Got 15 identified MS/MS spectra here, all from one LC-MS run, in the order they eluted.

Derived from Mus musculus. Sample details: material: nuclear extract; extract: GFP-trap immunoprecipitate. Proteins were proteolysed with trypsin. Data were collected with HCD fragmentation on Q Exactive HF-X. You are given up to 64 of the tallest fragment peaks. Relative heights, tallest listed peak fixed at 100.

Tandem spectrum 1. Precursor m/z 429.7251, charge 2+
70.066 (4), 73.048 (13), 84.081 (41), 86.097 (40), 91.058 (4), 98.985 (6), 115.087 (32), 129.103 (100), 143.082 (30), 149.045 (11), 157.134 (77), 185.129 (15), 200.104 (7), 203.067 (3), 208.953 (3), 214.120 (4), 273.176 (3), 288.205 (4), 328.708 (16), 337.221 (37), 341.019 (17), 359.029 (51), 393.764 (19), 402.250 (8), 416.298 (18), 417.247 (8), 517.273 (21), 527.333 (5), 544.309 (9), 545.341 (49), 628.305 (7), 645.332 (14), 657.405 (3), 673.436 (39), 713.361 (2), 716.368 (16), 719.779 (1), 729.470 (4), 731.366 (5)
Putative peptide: AAAQDQVR (99%)
Bonds covered: 4 of 7
Fragment assignments: {"115.087": "a2", "143.082": "b2", "214.120": "b3", "402.250": "y3", "517.273": "y4", "628.305": "y5-NH3", "645.332": "y5", "716.368": "y6"}

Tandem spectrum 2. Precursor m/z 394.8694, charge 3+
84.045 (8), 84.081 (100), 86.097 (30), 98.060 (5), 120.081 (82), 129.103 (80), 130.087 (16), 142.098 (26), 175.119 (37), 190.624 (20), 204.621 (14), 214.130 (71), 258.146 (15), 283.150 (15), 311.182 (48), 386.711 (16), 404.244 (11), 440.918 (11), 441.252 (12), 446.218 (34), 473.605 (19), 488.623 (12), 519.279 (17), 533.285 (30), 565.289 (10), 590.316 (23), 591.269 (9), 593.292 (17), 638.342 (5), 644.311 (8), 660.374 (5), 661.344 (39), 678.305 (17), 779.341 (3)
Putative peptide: MRGTFADKEK (90%)
Bonds covered: 4 of 9
Fragment assignments: {"84.045": "E-H2O immonium", "84.081": "K-NH3 immonium", "120.081": "F immonium", "129.103": "y1-H2O", "130.087": "y1-NH3", "258.146": "y2-H2O", "404.244": "y3", "446.218": "b4", "519.279": "y4", "565.289": "a5", "590.316": "y5", "593.292": "b5", "779.341": "b7"}

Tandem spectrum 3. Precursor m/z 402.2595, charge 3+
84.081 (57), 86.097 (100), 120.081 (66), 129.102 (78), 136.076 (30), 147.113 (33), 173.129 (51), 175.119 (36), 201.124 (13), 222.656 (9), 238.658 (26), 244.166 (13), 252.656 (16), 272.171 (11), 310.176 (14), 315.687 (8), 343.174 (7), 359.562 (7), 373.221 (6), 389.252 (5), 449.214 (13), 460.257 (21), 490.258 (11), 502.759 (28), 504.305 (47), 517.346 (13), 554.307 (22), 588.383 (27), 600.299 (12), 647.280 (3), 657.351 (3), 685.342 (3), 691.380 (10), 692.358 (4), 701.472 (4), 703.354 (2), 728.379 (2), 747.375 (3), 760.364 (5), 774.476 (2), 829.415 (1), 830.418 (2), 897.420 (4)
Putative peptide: IRPHIATLRK (90%)
Bonds covered: 4 of 9
Fragment assignments: {"84.081": "K-NH3 immonium", "86.097": "L/I immonium", "129.102": "y1-H2O", "147.113": "y1", "175.119": "b3-H2O++", "252.656": "b4++", "504.305": "b4", "517.346": "y4", "588.383": "y5", "701.472": "y6"}

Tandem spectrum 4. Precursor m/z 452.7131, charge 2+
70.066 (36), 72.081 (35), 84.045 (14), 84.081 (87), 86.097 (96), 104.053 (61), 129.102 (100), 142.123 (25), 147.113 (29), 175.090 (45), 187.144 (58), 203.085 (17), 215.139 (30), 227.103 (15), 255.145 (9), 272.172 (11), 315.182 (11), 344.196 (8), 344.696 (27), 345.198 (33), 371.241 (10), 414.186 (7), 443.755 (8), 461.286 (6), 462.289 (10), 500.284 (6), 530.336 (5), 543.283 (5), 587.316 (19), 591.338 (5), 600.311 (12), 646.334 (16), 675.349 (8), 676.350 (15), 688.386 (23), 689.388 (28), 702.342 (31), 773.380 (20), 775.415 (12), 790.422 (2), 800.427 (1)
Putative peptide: MADSEVPR (99%)
Bonds covered: 6 of 7
Fragment assignments: {"70.066": "P immonium", "72.081": "V immonium", "84.045": "E-H2O immonium", "104.053": "M immonium", "175.090": "a2", "203.085": "b2", "255.145": "y2-NH3", "272.172": "y2", "371.241": "y3", "500.284": "y4", "587.316": "y5", "702.342": "y6", "773.380": "y7"}

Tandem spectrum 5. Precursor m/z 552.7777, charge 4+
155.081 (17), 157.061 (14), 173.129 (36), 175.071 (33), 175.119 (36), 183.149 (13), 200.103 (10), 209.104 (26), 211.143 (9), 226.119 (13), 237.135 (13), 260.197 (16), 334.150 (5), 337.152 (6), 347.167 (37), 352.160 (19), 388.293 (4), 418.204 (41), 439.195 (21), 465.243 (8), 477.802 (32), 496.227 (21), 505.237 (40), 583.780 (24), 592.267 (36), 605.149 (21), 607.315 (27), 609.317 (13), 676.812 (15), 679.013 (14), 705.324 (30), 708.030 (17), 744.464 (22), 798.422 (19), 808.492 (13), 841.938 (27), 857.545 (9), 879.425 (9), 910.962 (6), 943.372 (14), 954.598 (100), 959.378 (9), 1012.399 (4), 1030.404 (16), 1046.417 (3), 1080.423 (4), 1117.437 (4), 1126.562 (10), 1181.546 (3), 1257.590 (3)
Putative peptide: SSDVHSSGSSDAHPLLENKLK (99%)
Bonds covered: 10 of 20
Fragment assignments: {"157.061": "b2-H2O", "175.071": "b2", "260.197": "y2", "352.160": "internal DVH", "388.293": "y3", "439.195": "internal SDVH", "477.802": "y8++", "607.315": "y17+++", "744.464": "y6", "798.422": "y15++", "841.938": "y16++", "857.545": "y7", "954.598": "y8", "1117.437": "b12"}

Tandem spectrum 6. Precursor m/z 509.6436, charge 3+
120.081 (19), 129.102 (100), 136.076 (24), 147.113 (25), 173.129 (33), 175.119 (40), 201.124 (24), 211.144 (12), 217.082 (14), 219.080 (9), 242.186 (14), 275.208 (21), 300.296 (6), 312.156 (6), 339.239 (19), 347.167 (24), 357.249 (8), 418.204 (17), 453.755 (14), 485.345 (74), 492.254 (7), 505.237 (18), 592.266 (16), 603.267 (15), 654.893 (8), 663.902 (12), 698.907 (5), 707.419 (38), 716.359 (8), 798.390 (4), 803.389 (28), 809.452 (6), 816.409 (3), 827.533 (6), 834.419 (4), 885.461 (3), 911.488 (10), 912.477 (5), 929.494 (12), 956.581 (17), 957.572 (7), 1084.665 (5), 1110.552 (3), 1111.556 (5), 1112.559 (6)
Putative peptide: LSELKEQTIPLKK (99%)
Bonds covered: 9 of 12
Fragment assignments: {"129.102": "y1-H2O", "147.113": "y1", "173.129": "a2", "201.124": "b2", "275.208": "y2", "312.156": "b3-H2O", "339.239": "internal PLK", "485.345": "y4", "654.893": "y11-H2O++", "663.902": "y11++", "698.907": "y12-NH3++", "707.419": "y12++", "827.533": "y7", "911.488": "b8-H2O", "929.494": "b8", "956.581": "y8", "1084.665": "y9"}

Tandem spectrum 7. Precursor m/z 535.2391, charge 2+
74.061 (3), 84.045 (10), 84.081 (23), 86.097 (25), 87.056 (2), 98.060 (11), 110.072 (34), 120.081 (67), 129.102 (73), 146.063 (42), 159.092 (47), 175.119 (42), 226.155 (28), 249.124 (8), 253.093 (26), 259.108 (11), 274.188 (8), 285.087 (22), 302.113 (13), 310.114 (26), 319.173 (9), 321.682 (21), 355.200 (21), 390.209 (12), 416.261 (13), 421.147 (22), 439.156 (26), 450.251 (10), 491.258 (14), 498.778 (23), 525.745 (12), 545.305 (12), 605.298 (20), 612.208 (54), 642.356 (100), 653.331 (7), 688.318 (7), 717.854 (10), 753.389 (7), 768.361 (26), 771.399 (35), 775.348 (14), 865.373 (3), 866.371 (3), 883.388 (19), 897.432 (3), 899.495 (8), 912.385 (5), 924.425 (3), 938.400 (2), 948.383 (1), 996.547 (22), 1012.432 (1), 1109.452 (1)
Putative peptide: WDYNTASGR (99%)
Bonds covered: 7 of 8
Fragment assignments: {"74.061": "T immonium", "87.056": "N immonium", "159.092": "W immonium", "175.119": "y1", "302.113": "b2", "319.173": "y3", "390.209": "y4", "491.258": "y5", "605.298": "y6", "768.361": "y7", "865.373": "y8-H2O", "883.388": "y8"}

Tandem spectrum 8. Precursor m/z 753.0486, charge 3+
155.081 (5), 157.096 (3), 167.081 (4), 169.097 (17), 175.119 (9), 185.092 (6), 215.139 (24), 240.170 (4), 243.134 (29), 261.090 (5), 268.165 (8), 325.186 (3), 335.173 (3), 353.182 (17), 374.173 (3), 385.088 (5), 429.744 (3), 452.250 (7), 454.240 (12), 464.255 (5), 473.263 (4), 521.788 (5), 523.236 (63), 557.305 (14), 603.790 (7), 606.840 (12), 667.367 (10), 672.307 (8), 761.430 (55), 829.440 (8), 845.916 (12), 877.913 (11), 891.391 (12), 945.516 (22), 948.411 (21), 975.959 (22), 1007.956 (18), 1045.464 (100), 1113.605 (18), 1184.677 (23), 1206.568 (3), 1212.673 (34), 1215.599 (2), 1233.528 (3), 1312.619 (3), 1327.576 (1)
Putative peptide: RPAEPPLPSPAVPGGGSGSNNGNK (90%)
Bonds covered: 9 of 23
Fragment assignments: {"155.081": "internal PG", "157.096": "internal PS-CO", "167.081": "internal PS-H2O", "169.097": "internal PA", "185.092": "internal PS", "268.165": "internal PAV", "325.186": "internal AVPG", "353.182": "internal PSPA", "429.744": "b8++", "452.250": "internal PSPAV", "454.240": "b4", "464.255": "b9-H2O++", "473.263": "b9++", "521.788": "b10++", "523.236": "y12++", "557.305": "b11++", "606.840": "b12++", "672.307": "y7-H2O", "761.430": "b7", "891.391": "y10", "945.516": "b9", "948.411": "y11", "1045.464": "y12", "1113.605": "b11", "1184.677": "a12", "1212.673": "b12", "1312.619": "y15"}

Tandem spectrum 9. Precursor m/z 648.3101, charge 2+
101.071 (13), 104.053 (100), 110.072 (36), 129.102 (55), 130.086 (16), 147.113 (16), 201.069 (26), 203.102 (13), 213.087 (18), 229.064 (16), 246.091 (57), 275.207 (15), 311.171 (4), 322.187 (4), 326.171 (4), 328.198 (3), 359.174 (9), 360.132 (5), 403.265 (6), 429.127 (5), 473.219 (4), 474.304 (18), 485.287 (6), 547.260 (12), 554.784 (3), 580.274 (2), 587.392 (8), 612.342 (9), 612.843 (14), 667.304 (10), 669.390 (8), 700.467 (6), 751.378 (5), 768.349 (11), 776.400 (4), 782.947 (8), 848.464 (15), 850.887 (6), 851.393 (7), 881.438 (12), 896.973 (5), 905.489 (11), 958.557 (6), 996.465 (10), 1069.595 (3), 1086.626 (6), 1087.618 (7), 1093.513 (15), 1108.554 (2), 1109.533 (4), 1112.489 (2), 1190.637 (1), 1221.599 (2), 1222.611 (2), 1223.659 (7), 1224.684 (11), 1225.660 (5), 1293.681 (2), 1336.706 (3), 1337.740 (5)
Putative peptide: TTPDLTSEEFR (90%)
Bonds covered: 7 of 10
Fragment assignments: {"203.102": "b2", "322.187": "y2", "547.260": "y9++", "580.274": "y4", "667.304": "y5", "768.349": "y6", "881.438": "y7", "996.465": "y8", "1093.513": "y9"}
Likely interfering peptide: MNMNILHQEELIAQKK, 3+, precursor 647.34. Ions: y1 147.113, b2 246.091, y2 275.207, y3 403.265, y4 474.304, y6 700.467, y8 958.557

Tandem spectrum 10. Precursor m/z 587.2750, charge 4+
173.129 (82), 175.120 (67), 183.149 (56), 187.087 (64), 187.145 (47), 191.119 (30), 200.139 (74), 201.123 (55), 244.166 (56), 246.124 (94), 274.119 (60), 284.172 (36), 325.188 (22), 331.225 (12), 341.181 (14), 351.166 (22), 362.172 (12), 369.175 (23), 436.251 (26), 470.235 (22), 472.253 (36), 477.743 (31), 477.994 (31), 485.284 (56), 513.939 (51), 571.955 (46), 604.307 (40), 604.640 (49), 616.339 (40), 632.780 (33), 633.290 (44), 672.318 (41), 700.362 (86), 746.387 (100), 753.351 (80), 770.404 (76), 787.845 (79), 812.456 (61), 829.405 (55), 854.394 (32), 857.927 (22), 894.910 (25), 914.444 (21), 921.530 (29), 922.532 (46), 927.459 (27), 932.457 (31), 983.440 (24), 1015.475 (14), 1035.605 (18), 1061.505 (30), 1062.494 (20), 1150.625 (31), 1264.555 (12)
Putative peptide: SWQGVTIYFSGHETPGEGEHK (90%)
Bonds covered: 9 of 20
Fragment assignments: {"246.124": "a2", "274.119": "b2", "284.172": "y2", "470.235": "y4", "632.780": "y12++", "753.351": "y7", "787.845": "y14++", "854.394": "y8", "894.910": "y16++", "983.440": "y9", "1264.555": "y12"}
Likely interfering peptide: KGFNEGLWEIDNNPK, 3+, precursor 587.63. Ions: y2 244.166, y4 472.253, y6 700.362, y7 829.405, b8 932.457, y8 1015.475, b9 1061.505

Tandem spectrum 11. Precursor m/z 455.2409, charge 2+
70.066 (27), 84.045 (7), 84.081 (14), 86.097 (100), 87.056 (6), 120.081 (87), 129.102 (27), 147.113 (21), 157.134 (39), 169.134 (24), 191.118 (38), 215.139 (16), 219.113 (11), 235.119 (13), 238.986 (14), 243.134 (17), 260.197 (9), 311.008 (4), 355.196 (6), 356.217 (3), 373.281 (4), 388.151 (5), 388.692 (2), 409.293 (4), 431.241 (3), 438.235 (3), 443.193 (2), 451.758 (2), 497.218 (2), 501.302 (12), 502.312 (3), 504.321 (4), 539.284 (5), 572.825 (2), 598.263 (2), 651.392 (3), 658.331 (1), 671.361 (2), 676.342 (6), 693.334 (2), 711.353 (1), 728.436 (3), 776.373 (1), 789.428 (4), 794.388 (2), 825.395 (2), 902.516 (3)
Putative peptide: EEFMILK (98%)
Bonds covered: 5 of 6
Fragment assignments: {"84.045": "E-H2O immonium", "84.081": "K-NH3 immonium", "86.097": "L/I immonium", "120.081": "F immonium", "129.102": "y1-H2O", "147.113": "y1", "260.197": "y2", "373.281": "y3", "388.151": "b3-H2O", "504.321": "y4", "651.392": "y5"}
Likely interfering peptide: AFLEILHTYQK, 3+, precursor 454.92. Ions: b2 219.113, y3 438.235, y4 539.284, y5 676.342, y6 789.428

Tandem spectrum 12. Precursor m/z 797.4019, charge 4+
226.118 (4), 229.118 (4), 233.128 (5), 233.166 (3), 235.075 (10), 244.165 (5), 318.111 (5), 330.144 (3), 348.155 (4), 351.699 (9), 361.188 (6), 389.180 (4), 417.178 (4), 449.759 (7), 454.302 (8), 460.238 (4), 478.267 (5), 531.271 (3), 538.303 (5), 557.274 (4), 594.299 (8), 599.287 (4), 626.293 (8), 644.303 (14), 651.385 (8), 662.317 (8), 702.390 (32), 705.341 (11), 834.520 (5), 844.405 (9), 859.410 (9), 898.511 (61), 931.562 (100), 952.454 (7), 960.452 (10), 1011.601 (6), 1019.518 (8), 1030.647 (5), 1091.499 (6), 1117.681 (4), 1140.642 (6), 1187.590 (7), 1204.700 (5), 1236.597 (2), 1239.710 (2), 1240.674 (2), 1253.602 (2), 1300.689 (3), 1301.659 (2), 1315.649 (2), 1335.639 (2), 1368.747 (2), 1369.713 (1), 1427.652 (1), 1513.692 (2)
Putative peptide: M[Oxidation]STVSEVRIPAQENEMEVELPVPTNSRK (90%)
Bonds covered: 9 of 27
Fragment assignments: {"235.075": "b2", "318.111": "b3-H2O", "351.699": "y6++", "417.178": "b4-H2O", "449.759": "y8++", "702.390": "y6", "844.405": "b15++", "898.511": "y8", "1011.601": "y9", "1019.518": "b9", "1140.642": "y10", "1239.710": "y11", "1368.747": "y12"}
Likely interfering peptide: AGPYSSVPPPSVPLPK, 2+, precursor 796.94. Ions: b3 226.118, y2 244.165, b4 389.180, y4 454.302, b7 662.317, y9 931.562, y12 1204.700

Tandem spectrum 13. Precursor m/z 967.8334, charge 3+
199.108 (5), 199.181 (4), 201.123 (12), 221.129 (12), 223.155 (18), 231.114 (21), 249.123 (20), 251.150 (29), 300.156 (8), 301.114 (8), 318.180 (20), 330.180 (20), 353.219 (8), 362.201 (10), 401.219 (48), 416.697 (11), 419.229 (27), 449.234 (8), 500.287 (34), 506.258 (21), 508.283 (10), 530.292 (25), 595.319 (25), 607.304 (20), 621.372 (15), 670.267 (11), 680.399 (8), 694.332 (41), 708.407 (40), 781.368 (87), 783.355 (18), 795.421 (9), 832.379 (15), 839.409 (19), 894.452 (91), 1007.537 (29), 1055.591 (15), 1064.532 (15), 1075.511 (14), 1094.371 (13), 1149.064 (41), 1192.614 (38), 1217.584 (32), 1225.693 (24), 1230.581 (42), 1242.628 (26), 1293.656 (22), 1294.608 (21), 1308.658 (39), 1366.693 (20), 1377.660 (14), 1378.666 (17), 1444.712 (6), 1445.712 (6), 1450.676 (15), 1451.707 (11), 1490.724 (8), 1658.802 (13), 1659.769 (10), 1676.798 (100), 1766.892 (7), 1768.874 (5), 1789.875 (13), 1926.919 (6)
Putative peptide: AVFTVSGSLLHIPEGEEQILSSTGSSQK (99%)
Bonds covered: 15 of 27
Fragment assignments: {"201.123": "internal TV", "221.129": "internal FT-CO", "223.155": "internal LH-CO", "231.114": "internal FT-H2O", "249.123": "internal FT", "251.150": "internal LH", "318.180": "b3", "362.201": "y3", "401.219": "b4-H2O", "419.229": "b4", "449.234": "y4", "500.287": "b5-H2O", "506.258": "y5", "607.304": "y6", "670.267": "internal PEGEEQ", "694.332": "y7", "781.368": "y8", "894.452": "y9", "1007.537": "y10", "1192.614": "y23++", "1225.693": "b12", "1658.802": "y16-H2O", "1659.769": "y16-NH3", "1676.798": "y16", "1766.892": "b17", "1789.875": "y17", "1926.919": "y18"}

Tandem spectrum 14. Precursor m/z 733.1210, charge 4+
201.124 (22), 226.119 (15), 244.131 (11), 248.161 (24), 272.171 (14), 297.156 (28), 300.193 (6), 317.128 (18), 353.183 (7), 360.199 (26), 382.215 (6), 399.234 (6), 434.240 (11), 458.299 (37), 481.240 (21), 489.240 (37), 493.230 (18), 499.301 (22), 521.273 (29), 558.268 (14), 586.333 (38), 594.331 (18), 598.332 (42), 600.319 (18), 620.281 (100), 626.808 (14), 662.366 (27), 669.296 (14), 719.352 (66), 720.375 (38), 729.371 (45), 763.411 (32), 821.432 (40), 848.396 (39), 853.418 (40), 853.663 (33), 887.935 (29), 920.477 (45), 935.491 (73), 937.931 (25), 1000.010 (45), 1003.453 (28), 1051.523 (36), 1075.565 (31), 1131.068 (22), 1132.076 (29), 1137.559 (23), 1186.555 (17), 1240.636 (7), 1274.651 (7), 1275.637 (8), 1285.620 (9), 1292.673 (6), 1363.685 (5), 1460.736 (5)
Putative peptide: MGQLGLGNQTDAVPSPAQIMYNGQPITK (90%)
Bonds covered: 11 of 27
Fragment assignments: {"248.161": "y2", "317.128": "b3", "458.299": "y4", "600.319": "b6", "920.477": "y8", "1051.523": "y9", "1186.555": "b12", "1274.651": "y11-H2O", "1275.637": "y11-NH3", "1285.620": "b13", "1292.673": "y11", "1363.685": "y12", "1460.736": "y13"}

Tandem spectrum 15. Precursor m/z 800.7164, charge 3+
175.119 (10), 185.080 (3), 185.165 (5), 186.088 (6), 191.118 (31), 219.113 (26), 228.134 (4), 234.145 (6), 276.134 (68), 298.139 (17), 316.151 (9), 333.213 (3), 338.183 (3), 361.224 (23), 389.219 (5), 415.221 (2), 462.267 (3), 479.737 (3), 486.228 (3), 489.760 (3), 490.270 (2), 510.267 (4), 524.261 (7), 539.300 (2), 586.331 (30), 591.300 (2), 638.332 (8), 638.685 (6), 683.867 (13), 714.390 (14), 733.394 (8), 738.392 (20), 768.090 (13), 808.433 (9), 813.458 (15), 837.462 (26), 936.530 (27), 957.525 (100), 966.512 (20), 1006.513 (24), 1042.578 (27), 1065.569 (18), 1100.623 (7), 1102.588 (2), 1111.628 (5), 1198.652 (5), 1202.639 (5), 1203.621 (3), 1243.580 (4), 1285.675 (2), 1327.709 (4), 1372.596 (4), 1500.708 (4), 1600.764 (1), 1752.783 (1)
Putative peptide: DSIVSNANVKEFWDGFEEVSK (90%)
Bonds covered: 8 of 20
Fragment assignments: {"234.145": "y2", "298.139": "b3-H2O", "316.151": "b3", "333.213": "y3", "415.221": "b4", "591.300": "y5", "1243.580": "y10", "1372.596": "y11", "1500.708": "y12"}